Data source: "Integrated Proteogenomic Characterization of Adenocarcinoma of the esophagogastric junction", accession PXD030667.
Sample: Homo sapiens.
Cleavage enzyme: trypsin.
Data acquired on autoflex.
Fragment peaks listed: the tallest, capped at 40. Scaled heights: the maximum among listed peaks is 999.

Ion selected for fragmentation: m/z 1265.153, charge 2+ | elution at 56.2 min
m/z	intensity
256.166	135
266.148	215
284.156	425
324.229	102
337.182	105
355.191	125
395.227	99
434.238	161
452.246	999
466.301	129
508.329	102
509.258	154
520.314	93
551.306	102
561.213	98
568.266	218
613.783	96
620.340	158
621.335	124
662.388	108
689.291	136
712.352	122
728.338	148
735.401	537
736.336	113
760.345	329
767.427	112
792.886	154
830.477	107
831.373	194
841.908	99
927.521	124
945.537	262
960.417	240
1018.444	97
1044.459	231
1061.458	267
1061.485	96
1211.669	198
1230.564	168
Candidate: KPS[+79.9663]PAQAAETPALELPLPSVPAPAP - 90%
Modifications: phosphorylation on S3; Explained intensity: 70%; Cleavages seen: 12 of 24; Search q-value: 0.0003; Species: Homo sapiens
Assignments: 266.148 is y3-H2O+, 284.156 is y3+, 324.229 is int LPL, 337.182 is y4-H2O+, 355.191 is y4+, 395.227 is int PLPS, 452.246 is y5+, 551.306 is y6+, 568.266 is int PAQAAE, 620.340 is y7-H2O+, 689.291 is b6+, 735.401 is y8+, 736.336 is b14++, 760.345 is b7+, 792.886 is b15++, 830.477 is y9-H2O+, 831.373 is b8+, 927.521 is y10-H2O+, 945.537 is y10+, 960.417 is b9+, 1044.459 is b10-NH3+, 1061.458 is b10+